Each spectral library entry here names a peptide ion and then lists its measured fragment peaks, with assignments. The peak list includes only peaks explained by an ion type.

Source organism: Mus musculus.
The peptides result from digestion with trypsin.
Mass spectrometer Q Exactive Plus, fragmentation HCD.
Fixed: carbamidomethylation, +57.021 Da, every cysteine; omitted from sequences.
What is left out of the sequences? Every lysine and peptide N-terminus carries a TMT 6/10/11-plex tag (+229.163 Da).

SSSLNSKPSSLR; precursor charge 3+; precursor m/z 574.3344
158.092 / 15 <y1-17>
175.118 / 78 <y1>
230.169 / 100 <tag ion>
289.206 / 8 <a1>
317.201 / 12 <b1>
404.233 / 7 <b2>
491.265 / 25 <b3>
502.307 / 9 <y7^2+>
542.287 / 16 <y5-17>
559.318 / 33 <y5>
568.332 / 20 <prec-18^3+>
581.842 / 44 <b7^2+>
604.348 / 11 <b4>
673.884 / 10 <b9^2+>
702.901 / 10 <y11^2+>
703.403 / 14 <y11^2+ M+1>
717.401 / 18 <b10^2+>
718.392 / 13 <b5>
Estimated confidence: 99%

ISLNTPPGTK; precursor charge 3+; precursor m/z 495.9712
155.081 / 9 <internal PG>
230.169 / 68 <tag ion>
307.196 / 21 <y4-18^2+>
315.258 / 13 <a1>
316.201 / 44 <y4^2+>
343.253 / 27 <b1>
355.722 / 5 <y5-18^2+>
364.727 / 64 <y5^2+>
376.274 / 25 <y1>
412.274 / 7 <b2-18>
430.285 / 47 <b2>
477.322 / 18 <y2>
515.374 / 11 <a3>
516.333 / 6 <y3-18>
525.357 / 6 <b3-18>
534.343 / 44 <y3>
543.369 / 38 <b3>
613.384 / 9 <y4-18>
629.417 / 9 <a4>
631.395 / 100 <y4>
657.411 / 67 <b4>
728.446 / 11 <y5>
730.463 / 16 <a5>
740.446 / 14 <b5-18>
758.458 / 17 <b5>
Estimated confidence: 99%

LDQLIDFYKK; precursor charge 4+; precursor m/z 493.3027
120.081 / 19 <immonium F>
136.075 / 13 <immonium Y>
230.169 / 62 <tag ion>
315.258 / 12 <a1>
343.253 / 34 <b1>
367.269 / 17 <y2^2+>
376.274 / 23 <y1>
448.801 / 29 <y3^2+>
458.279 / 65 <b2>
522.335 / 54 <y4^2+>
558.343 / 45 <a3>
579.848 / 81 <y5^2+>
586.338 / 100 <b3>
636.390 / 20 <y6^2+>
668.391 / 10 <internal FYK>
671.427 / 15 <a4>
699.421 / 42 <b4>
Estimated confidence: 99%

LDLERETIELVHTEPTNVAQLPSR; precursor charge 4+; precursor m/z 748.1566
110.071 / 100 <immonium H>
171.112 / 7 <internal VA>
175.118 / 9 <y1>
221.103 / 10 <internal HT-18>
230.169 / 10 <tag ion>
239.113 / 8 <internal HT>
313.150 / 8 <internal PTN>
342.176 / 13 <y3-17>
359.202 / 18 <y3>
458.280 / 16 <b2>
472.286 / 9 <y4>
559.982 / 9 <b12^3+>
593.665 / 9 <b13^3+>
600.344 / 14 <y5>
636.678 / 8 <b14^3+>
664.864 / 56 <b9^2+>
671.381 / 30 <y6>
721.406 / 57 <b10^2+>
743.904 / 7 <prec-17^4+>
744.155 / 6 <prec-17^4+ M+1>
770.448 / 10 <y7>
770.939 / 53 <b11^2+>
839.468 / 7 <b12^2+>
884.491 / 13 <y8>
954.513 / 6 <b14^2+>
985.541 / 8 <b6>
1082.591 / 43 <y10>
1211.633 / 6 <y11>
1312.684 / 8 <y12>
Estimated confidence: 99%

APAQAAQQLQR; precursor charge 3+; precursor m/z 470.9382
101.071 / 41 <immonium Q>
175.118 / 49 <y1>
230.169 / 100 <tag ion>
273.211 / 21 <a1>
286.150 / 12 <y2-17>
301.206 / 97 <b1>
303.176 / 12 <y2>
416.260 / 16 <y3>
441.301 / 14 <a3>
469.296 / 76 <b3>
544.318 / 19 <y4>
569.358 / 15 <a4>
597.354 / 57 <b4>
655.348 / 16 <y5-17>
668.392 / 14 <b5>
672.377 / 24 <y5>
743.412 / 17 <y6>
814.450 / 17 <y7>
Estimated confidence: 99%